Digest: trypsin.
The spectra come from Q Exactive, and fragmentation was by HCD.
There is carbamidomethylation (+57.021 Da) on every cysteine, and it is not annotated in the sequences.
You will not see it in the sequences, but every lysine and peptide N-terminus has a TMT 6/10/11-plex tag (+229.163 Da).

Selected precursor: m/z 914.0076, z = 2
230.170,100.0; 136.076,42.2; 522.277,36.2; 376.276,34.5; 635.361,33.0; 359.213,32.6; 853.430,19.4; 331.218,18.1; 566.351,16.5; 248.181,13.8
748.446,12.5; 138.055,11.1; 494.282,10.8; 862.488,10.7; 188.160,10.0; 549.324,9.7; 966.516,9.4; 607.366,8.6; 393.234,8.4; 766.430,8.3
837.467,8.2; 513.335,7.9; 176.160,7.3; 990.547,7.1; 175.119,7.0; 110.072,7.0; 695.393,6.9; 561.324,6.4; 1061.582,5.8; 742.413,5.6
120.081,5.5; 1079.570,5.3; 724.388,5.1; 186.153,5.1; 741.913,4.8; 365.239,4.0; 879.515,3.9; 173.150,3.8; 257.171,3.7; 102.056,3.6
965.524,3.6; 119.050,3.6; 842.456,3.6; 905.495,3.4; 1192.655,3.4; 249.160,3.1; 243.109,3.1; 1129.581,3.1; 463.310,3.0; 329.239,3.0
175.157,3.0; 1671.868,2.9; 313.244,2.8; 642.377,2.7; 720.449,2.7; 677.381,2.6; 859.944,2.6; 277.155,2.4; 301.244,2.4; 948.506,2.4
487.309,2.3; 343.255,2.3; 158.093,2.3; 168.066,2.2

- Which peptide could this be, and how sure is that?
    EYLLNQAAEW(+3.99)K (probable, 90%)

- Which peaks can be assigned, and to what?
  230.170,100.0 cleaved tag; 136.076,42.2 immonium Y; 522.277,36.2 b2; 376.276,34.5 y1; 635.361,33.0 b3; 359.213,32.6 b1; 853.430,19.4 n/a; 331.218,18.1 a1; 566.351,16.5 y2; 248.181,13.8 n/a
748.446,12.5 b4; 138.055,11.1 n/a; 494.282,10.8 a2; 862.488,10.7 b5; 188.160,10.0 n/a; 549.324,9.7 y2-17; 966.516,9.4 n/a; 607.366,8.6 a3; 393.234,8.4 n/a; 766.430,8.3 y4
837.467,8.2 y5; 513.335,7.9 n/a; 176.160,7.3 n/a; 990.547,7.1 b6; 175.119,7.0 n/a; 110.072,7.0 n/a; 695.393,6.9 y3; 561.324,6.4 n/a; 1061.582,5.8 b7; 742.413,5.6 n/a
120.081,5.5 n/a; 1079.570,5.3 y7; 724.388,5.1 n/a; 186.153,5.1 n/a; 741.913,4.8 n/a; 365.239,4.0 n/a; 879.515,3.9 n/a; 173.150,3.8 n/a; 257.171,3.7 n/a; 102.056,3.6 immonium E
965.524,3.6 y6; 119.050,3.6 n/a; 842.456,3.6 n/a; 905.495,3.4 prec-17^2+; 1192.655,3.4 y8; 249.160,3.1 internal YL-28; 243.109,3.1 internal NQ; 1129.581,3.1 n/a; 463.310,3.0 n/a; 329.239,3.0 n/a
175.157,3.0 n/a; 1671.868,2.9 n/a; 313.244,2.8 n/a; 642.377,2.7 n/a; 720.449,2.7 a4; 677.381,2.6 y3-18; 859.944,2.6 n/a; 277.155,2.4 internal YL; 301.244,2.4 n/a; 948.506,2.4 y6-17
487.309,2.3 n/a; 343.255,2.3 n/a; 158.093,2.3 n/a; 168.066,2.2 n/a

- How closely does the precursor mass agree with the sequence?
  Computed m/z 914.0063, giving +1.5 ppm error.

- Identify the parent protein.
  Beta-taxilin (Txlnb, Q8VBT1), residues 336 to 346.

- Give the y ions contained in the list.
  y1, y2, y3, y4, y5, y6, y7 and y8.